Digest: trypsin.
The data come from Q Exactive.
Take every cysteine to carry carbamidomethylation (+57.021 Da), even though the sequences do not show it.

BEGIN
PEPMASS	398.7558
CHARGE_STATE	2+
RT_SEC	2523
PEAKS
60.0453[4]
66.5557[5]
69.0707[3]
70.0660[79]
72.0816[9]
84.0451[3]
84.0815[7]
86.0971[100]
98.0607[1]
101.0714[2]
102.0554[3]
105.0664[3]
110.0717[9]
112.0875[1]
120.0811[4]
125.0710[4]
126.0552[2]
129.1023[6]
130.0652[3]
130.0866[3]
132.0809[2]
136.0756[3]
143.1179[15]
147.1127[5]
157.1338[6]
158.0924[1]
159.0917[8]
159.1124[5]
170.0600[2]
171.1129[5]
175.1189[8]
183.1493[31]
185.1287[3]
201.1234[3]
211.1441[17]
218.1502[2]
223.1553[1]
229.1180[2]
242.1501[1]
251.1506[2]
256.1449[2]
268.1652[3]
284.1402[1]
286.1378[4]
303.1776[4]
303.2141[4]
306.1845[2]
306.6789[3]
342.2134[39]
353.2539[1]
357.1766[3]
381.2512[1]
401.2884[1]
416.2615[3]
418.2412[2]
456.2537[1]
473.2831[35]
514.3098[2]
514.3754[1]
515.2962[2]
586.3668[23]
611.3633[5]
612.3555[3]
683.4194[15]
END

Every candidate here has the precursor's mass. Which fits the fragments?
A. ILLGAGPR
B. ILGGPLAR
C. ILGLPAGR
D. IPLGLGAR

Answer: D (IPLGLGAR).

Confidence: high
Peaks accounted for:
70.0660,immonium P
86.0971,immonium L/I
112.0875,immonium R-NH3
143.1179,int LG-CO
158.0924,y1-NH3
171.1129,int LG
175.1189,y1
183.1493,a2
211.1441,b2
242.1501,int LGA
268.1652,int PLG
303.1776,y3
342.2134,y7^2+
353.2539,a4
381.2512,b4
416.2615,y4
456.2537,y5-NH3
473.2831,y5
586.3668,y6
683.4194,y7